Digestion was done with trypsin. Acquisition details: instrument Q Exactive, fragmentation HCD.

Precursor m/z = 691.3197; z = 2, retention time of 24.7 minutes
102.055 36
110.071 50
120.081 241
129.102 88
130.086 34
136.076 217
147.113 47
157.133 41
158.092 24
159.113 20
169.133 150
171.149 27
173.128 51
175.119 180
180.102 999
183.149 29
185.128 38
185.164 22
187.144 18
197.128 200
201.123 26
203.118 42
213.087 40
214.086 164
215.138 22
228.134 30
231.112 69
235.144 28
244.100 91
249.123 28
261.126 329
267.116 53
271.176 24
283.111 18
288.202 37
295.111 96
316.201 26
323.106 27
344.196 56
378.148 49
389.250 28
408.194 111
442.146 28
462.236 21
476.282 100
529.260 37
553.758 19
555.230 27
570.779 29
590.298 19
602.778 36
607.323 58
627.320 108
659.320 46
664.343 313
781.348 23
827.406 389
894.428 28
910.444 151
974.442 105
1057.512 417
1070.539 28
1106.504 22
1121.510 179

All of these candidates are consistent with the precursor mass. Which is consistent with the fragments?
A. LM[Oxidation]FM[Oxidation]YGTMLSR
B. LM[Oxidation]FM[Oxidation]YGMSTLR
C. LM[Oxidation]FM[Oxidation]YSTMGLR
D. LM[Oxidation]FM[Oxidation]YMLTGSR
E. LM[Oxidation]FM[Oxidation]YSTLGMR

LM[Oxidation]FM[Oxidation]YGMSTLR, candidate B.

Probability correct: 99%
Ion assignments: 1057.512 y9-CH4SO; 827.406 y7; 261.126 b2; 664.343 y6; 120.081 imm F; 136.076 imm Y; 197.128 b2-CH4SO; 175.119 y1; 1121.510 y9; 910.444 y8-CH4SO; 408.194 b3; 974.442 y8; 476.282 y4; 607.323 y5; 344.196 b3-CH4SO; 659.320 p-CH4SO++; 288.202 y2; 389.250 y3; 442.146 internal M[Oxidation]FM[Oxidation]; 555.230 b4; 271.176 y2-NH3; 158.092 y1-NH3; 590.298 y5-NH3